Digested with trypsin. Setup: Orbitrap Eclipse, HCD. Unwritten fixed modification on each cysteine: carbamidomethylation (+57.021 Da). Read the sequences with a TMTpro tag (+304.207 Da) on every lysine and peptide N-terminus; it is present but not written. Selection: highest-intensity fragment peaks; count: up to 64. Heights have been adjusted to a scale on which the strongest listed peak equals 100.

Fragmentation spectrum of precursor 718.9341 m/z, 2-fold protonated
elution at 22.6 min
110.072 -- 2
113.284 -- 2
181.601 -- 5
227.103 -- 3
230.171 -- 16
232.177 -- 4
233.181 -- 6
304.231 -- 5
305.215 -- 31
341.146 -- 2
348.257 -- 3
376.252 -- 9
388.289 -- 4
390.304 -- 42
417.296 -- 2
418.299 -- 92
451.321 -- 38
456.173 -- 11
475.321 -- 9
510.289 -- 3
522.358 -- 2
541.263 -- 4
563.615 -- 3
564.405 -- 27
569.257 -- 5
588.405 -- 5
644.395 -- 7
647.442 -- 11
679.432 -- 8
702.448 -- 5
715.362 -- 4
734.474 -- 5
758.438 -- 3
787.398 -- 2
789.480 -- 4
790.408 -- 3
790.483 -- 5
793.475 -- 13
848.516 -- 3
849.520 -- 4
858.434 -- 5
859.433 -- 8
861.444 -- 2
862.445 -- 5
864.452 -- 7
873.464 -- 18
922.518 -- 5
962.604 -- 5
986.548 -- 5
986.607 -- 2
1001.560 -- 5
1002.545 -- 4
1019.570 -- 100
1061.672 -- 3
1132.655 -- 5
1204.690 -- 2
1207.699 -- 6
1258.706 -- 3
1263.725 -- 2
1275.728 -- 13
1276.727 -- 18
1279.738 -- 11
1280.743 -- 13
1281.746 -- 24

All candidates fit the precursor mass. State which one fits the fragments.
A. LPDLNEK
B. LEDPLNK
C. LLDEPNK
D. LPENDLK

The answer is D.

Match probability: 99%
Ions assigned:
227.103 → internal-PE
305.215 → tag ion
341.146 → internal-PEN
390.304 → a(1)
418.299 → b(1)
451.321 → y(1)
456.173 → internal-PEND
510.289 → y(6) 2+
564.405 → y(2)
569.257 → internal-PENDL
644.395 → b(3)
679.432 → y(3)
758.438 → b(4)
793.475 → y(4)
873.464 → b(5)
922.518 → y(5)
986.548 → b(6)
1001.560 → y(6)-H2O
1002.545 → y(6)-NH3
1019.570 → y(6)